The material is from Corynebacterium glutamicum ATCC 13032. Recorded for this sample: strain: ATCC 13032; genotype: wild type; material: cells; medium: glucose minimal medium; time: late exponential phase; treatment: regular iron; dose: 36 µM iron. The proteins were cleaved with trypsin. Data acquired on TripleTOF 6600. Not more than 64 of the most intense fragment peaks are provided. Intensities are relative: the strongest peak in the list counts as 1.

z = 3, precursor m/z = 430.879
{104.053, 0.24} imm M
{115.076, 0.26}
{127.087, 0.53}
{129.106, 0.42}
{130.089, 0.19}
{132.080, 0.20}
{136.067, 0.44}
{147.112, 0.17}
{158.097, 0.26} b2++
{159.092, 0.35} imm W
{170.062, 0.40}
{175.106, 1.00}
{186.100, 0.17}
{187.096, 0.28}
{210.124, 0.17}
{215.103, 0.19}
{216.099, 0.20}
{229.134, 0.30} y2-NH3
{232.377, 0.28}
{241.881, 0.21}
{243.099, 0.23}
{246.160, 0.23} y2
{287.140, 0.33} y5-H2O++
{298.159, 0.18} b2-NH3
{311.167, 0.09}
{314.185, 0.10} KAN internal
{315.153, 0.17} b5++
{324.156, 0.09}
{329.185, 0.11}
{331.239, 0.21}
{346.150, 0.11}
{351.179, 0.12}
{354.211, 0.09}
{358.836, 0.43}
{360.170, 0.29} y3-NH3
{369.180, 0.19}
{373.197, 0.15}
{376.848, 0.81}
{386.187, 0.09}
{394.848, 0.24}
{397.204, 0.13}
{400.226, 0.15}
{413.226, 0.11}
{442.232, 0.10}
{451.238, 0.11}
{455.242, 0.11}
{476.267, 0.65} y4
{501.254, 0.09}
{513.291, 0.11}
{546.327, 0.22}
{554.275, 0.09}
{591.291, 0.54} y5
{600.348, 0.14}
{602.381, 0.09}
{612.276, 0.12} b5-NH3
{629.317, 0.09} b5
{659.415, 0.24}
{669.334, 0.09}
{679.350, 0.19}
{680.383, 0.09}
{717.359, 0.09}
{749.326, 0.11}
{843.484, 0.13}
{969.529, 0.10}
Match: WKANEADVMAR
Assignment confidence: firm
Elemental formula: C55H87N17O17S
Monoisotopic mass: 1289.6187 Da
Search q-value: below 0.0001